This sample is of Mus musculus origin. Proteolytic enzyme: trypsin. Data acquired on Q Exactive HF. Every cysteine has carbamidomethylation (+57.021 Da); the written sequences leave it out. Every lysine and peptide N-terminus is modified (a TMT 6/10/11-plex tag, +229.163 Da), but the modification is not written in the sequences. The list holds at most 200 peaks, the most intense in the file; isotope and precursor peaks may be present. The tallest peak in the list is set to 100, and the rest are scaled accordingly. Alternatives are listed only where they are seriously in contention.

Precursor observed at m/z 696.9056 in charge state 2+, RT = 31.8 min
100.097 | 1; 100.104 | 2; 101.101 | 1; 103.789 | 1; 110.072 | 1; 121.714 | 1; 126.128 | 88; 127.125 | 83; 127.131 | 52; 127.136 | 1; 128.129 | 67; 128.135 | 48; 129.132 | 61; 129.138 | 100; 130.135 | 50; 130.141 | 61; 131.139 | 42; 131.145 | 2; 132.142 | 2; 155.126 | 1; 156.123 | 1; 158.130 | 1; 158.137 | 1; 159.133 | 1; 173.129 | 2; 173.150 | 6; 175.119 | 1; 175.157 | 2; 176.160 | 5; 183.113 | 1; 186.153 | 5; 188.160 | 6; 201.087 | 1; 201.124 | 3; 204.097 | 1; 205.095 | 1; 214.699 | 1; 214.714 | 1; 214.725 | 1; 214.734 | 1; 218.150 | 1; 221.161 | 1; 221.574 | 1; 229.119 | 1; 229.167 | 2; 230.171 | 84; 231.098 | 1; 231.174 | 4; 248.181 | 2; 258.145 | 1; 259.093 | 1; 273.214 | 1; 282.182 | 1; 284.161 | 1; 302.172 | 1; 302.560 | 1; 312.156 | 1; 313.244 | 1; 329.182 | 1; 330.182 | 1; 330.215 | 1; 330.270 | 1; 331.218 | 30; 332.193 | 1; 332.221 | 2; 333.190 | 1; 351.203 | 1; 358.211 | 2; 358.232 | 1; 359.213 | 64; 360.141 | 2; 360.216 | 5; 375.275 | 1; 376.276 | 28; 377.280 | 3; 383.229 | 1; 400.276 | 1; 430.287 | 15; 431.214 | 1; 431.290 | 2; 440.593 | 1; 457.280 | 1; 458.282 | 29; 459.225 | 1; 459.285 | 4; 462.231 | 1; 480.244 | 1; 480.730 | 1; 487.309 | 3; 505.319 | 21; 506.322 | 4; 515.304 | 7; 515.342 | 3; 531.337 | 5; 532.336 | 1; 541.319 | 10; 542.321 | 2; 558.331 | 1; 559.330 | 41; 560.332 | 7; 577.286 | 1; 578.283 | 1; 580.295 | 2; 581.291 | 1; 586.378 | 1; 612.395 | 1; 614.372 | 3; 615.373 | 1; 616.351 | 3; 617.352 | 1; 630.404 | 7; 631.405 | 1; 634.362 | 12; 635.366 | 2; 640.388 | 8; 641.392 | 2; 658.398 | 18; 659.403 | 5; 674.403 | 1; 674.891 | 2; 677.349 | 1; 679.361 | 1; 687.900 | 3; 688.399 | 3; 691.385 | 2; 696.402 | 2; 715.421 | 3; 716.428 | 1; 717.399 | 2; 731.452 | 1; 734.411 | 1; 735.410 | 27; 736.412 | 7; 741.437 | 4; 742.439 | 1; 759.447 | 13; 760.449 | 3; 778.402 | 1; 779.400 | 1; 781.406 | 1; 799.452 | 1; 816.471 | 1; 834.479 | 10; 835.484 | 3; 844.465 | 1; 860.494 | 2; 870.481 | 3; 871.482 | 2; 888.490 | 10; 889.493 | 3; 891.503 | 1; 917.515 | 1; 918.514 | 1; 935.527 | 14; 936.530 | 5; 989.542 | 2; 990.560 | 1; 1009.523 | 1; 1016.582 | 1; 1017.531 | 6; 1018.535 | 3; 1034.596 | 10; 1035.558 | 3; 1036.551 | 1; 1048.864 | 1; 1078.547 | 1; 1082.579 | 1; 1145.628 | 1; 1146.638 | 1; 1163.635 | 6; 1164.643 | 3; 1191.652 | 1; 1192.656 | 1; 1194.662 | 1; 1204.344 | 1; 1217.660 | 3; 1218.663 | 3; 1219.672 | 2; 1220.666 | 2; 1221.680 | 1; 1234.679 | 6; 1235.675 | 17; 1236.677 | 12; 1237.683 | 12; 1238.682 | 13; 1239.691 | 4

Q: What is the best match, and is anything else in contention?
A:
1) EVTVTEEK (99%)

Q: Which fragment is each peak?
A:
* 126.128 = reporter ion
* 127.125 = reporter ion
* 127.131 = reporter ion
* 127.136 = reporter ion
* 128.129 = reporter ion
* 128.135 = reporter ion
* 129.132 = reporter ion
* 129.138 = reporter ion
* 130.135 = reporter ion
* 130.141 = reporter ion
* 131.139 = reporter ion
* 131.145 = reporter ion
* 132.142 = reporter ion M+1
* 173.129 = internal VT-CO
* 183.113 = internal VT-H2O
* 201.124 = internal VT
* 230.171 = whole tag
* 231.098 = internal TE
* 231.174 = whole tag M+1
* 259.093 = internal EE
* 284.161 = internal TVT-H2O
* 302.172 = internal TVT
* 331.218 = a1
* 332.221 = a1 M+1
* 359.213 = b1
* 360.141 = internal TEE
* 360.216 = b1 M+1
* 376.276 = y1
* 377.280 = y1 M+1
* 430.287 = a2
* 431.214 = internal TVTE
* 431.290 = a2 M+1
* 458.282 = b2
* 459.285 = b2 M+1
* 487.309 = y2-H2O
* 505.319 = y2
* 506.322 = y2 M+1
* 531.337 = a3
* 532.336 = a3 M+1
* 541.319 = b3-H2O
* 542.321 = b3-H2O M+1
* 559.330 = b3
* 560.332 = b3 M+1
* 616.351 = y3-H2O
* 617.352 = y3-H2O M+1
* 630.404 = a4
* 631.405 = a4 M+1
* 634.362 = y3
* 635.366 = y3 M+1
* 640.388 = b4-H2O
* 641.392 = b4-H2O M+1
* 658.398 = b4
* 659.403 = b4 M+1
* 687.900 = precursor-H2O^2
* 688.399 = precursor-H2O^2 M+1
* 717.399 = y4-H2O
* 731.452 = a5
* 735.410 = y4
* 736.412 = y4 M+1
* 741.437 = b5-H2O
* 742.439 = b5-H2O M+1
* 759.447 = b5
* 760.449 = b5 M+1
* 816.471 = y5-H2O
* 834.479 = y5
* 835.484 = y5 M+1
* 860.494 = a6
* 870.481 = b6-H2O
* 871.482 = b6-H2O M+1
* 888.490 = b6
* 889.493 = b6 M+1
* 917.515 = y6-H2O
* 918.514 = y6-H2O M+1
* 935.527 = y6
* 936.530 = y6 M+1
* 989.542 = a7
* 1016.582 = y7-H2O
* 1017.531 = b7
* 1018.535 = b7 M+1
* 1034.596 = y7